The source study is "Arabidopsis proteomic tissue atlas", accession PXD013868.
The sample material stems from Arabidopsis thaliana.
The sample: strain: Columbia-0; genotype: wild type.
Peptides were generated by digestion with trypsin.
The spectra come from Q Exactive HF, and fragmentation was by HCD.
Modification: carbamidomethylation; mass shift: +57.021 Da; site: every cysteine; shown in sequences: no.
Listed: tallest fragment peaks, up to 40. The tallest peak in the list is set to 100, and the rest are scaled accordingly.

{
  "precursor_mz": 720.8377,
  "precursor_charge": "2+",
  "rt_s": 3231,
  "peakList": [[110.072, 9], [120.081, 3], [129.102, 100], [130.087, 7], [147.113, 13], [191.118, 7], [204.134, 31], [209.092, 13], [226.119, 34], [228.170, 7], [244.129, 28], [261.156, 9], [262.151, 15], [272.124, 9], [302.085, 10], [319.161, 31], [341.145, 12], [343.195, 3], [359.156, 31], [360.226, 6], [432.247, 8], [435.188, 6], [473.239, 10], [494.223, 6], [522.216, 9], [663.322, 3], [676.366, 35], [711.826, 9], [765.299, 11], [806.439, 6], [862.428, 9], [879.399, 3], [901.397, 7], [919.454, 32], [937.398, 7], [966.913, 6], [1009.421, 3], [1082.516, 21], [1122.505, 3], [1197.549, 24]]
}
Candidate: N[+0.9840]KDYGGEPFIDGK (toss-up); else N[+0.9840]KDYGGEPFLDGK (toss-up)
These differ only by I and L, which have the same mass.
Annotated peaks (first sequence): 120.081 imm F, 129.102 y1-H2O, 130.087 y1-NH3, 147.113 y1, 204.134 y2, 226.119 b2-H2O, 244.129 b2, 319.161 y3, 341.145 b3-H2O, 359.156 b3, 432.247 y4, 473.239 int PFID, 494.223 a4, 522.216 b4, 663.322 y12++, 676.366 y6, 711.826 precursor-H2O++, 765.299 b7, 862.428 y8, 919.454 y9, 1009.421 b9, 1082.516 y10, 1122.505 b10, 1197.549 y11